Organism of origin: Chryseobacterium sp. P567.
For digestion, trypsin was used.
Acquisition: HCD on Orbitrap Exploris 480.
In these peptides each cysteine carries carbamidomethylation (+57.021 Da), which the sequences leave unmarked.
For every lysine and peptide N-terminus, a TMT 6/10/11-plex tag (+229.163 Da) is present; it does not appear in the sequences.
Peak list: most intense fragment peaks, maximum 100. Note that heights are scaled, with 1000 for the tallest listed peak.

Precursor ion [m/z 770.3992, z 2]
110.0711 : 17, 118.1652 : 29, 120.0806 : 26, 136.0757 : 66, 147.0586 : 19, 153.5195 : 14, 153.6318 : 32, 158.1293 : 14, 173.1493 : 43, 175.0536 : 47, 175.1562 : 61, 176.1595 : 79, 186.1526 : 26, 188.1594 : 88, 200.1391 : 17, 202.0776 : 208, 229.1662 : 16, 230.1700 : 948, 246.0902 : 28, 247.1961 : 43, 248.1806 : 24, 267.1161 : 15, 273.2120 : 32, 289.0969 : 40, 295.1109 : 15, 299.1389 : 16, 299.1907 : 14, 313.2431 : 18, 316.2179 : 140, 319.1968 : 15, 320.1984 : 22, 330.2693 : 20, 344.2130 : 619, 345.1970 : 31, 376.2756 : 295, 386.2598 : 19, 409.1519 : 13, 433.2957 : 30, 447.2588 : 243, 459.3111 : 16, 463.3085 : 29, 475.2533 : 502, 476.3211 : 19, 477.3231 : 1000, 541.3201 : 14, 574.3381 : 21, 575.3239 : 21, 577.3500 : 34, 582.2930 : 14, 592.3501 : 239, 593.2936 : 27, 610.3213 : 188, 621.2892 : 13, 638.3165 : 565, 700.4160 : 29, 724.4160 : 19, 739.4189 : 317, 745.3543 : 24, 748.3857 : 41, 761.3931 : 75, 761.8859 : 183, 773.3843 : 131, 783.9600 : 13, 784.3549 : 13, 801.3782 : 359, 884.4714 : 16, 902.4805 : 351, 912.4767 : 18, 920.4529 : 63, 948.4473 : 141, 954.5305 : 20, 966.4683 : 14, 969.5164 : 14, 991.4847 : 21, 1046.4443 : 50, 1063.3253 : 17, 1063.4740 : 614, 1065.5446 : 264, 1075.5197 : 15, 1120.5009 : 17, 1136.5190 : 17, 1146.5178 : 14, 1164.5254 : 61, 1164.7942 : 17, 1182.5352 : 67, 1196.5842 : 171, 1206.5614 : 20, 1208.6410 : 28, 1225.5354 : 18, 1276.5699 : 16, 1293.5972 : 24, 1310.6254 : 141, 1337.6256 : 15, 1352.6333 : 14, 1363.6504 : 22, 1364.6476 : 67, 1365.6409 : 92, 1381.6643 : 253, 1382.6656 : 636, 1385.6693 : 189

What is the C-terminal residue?
Lysine, K.

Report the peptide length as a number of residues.
8 residues.

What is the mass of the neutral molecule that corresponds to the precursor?
1538.784 Da = 2 × (m/z − 1.00728).

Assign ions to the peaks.
immonium F	120.08
immonium Y	136.08
tag ion	230.17
MY-CO internal	267.12
MY internal	295.11
a1	316.22
b1	344.21
y1	376.28
a2	447.26
y2-H2O	459.31
b2	475.25
y2	477.32
y3-H2O	574.34
y3-NH3	575.32
y3	592.35
a3	610.32
b3-NH3	621.29
b3	638.32
y4	739.42
p-H2O++	761.39
p-NH3++	761.89
a4	773.38
b4-NH3	784.35
b4	801.38
y5-H2O	884.47
y5	902.48
a5	920.45
b5	948.45
b6-NH3	1046.44
b6	1063.47
y6	1065.54
b7-H2O	1146.52
b7	1164.53
y7	1196.58

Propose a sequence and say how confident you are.
NMYYFDTK (99%)

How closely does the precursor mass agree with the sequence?
The error is -0.4 ppm relative to the theoretical m/z of 770.3995.

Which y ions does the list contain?
y1, y2, y3, y4, y5, y6 and y7.